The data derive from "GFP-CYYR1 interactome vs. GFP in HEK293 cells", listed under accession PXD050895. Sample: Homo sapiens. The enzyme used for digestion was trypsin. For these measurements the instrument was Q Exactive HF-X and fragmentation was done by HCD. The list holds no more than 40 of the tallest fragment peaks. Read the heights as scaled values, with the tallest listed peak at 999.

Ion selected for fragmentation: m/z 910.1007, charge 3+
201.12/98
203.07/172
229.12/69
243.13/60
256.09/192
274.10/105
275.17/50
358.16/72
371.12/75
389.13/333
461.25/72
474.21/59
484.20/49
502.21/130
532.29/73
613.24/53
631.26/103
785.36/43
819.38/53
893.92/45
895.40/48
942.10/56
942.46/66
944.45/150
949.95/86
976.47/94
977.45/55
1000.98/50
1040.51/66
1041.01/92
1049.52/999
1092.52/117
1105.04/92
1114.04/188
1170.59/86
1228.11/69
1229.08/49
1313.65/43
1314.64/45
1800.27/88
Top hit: DSADLEPITSQEEPVRYHEAWQK [confident]
PTMs: none
Formula: C119H178N32O42
Intensity explained: 81%
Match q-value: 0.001
Protein's organism: Homo sapiens
Neutral mass: 2727.280 Da
Order not shown by the fragments: D1-S2, S10-E13, P14-E19, Q22-K23
Matched peaks:
275.17 y2
461.25 y3
532.29 y4
1313.65 y10
893.92 y14++
944.45 y15++
1000.98 y16++
1049.52 y17++
1114.04 y18++
1170.59 y19++
1228.11 y20++
203.07 b2
274.10 b3
389.13 b4
502.21 b5
631.26 b6
1040.51 y17-H2O++
1041.01 y17-NH3++
1105.04 y18-H2O++
256.09 b3-H2O
371.12 b4-H2O
484.20 b5-H2O
613.24 b6-H2O
201.12 internal-DL-CO
229.12 internal-DL
243.13 internal-LE
358.16 internal-DLE